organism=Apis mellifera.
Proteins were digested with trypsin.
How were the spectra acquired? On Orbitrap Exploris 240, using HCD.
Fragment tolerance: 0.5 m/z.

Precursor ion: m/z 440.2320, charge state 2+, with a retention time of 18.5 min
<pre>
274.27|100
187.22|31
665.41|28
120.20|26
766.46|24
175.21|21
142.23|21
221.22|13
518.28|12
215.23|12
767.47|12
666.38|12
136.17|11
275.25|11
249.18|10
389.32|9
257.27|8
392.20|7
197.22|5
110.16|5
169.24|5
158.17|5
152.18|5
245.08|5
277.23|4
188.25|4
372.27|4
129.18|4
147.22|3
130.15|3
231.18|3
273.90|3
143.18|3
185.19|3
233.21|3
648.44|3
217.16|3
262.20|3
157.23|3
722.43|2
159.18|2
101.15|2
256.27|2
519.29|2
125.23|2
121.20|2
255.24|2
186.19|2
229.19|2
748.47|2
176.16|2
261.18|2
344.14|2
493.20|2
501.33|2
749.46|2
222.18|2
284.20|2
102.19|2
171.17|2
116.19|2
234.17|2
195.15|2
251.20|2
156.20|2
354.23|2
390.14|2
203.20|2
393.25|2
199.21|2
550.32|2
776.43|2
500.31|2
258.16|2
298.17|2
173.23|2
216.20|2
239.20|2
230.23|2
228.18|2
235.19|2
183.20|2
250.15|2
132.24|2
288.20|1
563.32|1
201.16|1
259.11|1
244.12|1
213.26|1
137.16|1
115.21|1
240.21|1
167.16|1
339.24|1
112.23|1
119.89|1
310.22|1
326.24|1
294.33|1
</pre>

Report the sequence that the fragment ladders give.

The precursor has m/z 440.2320 and charge 2+, which gives a neutral mass of 878.449 Da.

The y series is read from the C-terminus and starts from water plus a proton (19.018):
y1 175.21: +156.19 = R
y2 274.27: +99.06 = V
y3 389.32: +115.05 = D
y4 518.28: +128.96 = E
y5 665.41: +147.13 = F
y6 766.46: +101.05 = T
Spacing between the final y ion and MH+: 113.00 = L/I

Answer: the peptide is ITFEDVR, with calculated mass 878.450 Da. The mass differences alone cannot distinguish L from I.

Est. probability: 0.99
Interpreted peaks: {"immonium F": 120.20, "y1-H2O": 157.23, "y1-NH3": 158.17, "y1": 175.21, "a2": 187.22, "b2-H2O": 197.22, "b2": 215.23, "y2-H2O": 256.27, "y2-NH3": 257.27, "y2": 274.27, "y3-NH3": 372.27, "y3": 389.32, "y3 13C": 390.14, "y4": 518.28, "y4 13C": 519.29, "y5-NH3": 648.44, "y5": 665.41, "y5 13C": 666.38, "y6-H2O": 748.47, "y6": 766.46, "y6 13C": 767.47}